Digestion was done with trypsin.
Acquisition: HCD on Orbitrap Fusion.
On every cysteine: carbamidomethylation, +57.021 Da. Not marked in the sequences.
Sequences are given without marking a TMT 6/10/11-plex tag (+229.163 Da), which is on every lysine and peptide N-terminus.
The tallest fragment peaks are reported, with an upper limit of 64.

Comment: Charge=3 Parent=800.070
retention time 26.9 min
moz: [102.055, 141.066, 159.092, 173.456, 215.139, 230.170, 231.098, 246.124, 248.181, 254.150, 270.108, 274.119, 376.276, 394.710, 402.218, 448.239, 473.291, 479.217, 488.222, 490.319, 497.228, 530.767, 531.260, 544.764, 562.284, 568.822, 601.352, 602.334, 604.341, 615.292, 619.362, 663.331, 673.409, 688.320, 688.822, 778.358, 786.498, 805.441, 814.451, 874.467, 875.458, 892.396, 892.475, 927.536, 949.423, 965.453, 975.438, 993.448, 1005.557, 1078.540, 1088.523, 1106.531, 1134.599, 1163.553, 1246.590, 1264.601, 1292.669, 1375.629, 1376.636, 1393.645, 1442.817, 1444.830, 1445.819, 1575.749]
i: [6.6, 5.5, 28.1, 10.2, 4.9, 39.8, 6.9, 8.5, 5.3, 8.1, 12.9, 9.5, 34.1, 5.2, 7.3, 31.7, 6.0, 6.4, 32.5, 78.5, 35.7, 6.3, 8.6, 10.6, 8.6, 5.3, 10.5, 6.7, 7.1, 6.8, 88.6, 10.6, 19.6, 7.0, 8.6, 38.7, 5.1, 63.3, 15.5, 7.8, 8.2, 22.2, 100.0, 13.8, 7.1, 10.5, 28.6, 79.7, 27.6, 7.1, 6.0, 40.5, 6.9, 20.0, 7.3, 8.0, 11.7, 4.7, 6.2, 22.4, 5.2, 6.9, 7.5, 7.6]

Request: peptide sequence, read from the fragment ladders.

The neutral mass is 2397.188 Da for the 3+ precursor at m/z 800.070.

y ladder, starting at 19.018 for water plus a proton, read from the C-terminus:
y1 376.276: +357.258 = K(+229.16)
y2 490.319: +114.043 = N
y3 619.362: +129.043 = E
y4 805.441: +186.079 = W
y5 892.475: +87.034 = S
y6 1005.557: +113.082 = L/I
y7 1134.599: +129.042 = E
y9 1292.669: +158.070 = possibly A + S, or G + T (order not shown)
From the final y ion to the whole peptide (MH+): 1105.53 = a gap (residues unknown)

In the b series, reading runs from the N-terminus and begins at a proton (1.007):
b 448.239: +447.232 = possibly A + M(+15.99), or M + S, after taking off the terminal +229.16 (order not shown)
b 562.284: +114.045 = N
b 663.331: +101.047 = T
b 778.358: +115.027 = D
b 892.396: +114.038 = N
b 993.448: +101.052 = T
b 1106.531: +113.083 = L/I
b 1163.553: +57.022 = G
b 1264.601: +101.048 = T
b 1393.645: +129.044 = E

These singly charged ions give only part of the sequence: <gap 447.232>NTDNTLGTELSWENK. L is written for L/I.

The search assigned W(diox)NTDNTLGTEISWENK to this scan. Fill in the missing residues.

447.232 = (tmt)-W(diox) (calculated 447.232)
Peptide mass: 2397.185 Da (calculated).

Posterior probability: 90%
Fragment matches:
y5	892.475
y3	619.362
b6	993.448
y2	490.319
y4	805.441
b7	1106.531
intact tag	230.170
b4	778.358
y1	376.276
b1	448.239
b6-H2O	975.438
immonium W	159.092
y6	1005.557
b10	1393.645
b5	892.396
b8	1163.553
y9	1292.669
b3	663.331
a6	965.453
y3-H2O	601.352
internal-SW	274.119
b2	562.284
internal-SW-CO	246.124
b9	1264.601
y5-H2O	874.467
b12-H2O	1575.749
b9-H2O	1246.590
a7	1078.540
internal-TE	231.098
y7	1134.599
y3-NH3	602.334
immonium E	102.055
b10-H2O M+1	1376.636
b7-H2O	1088.523
y2-NH3	473.291
y4-NH3^2	394.710
internal-TL	215.139
b10-H2O	1375.629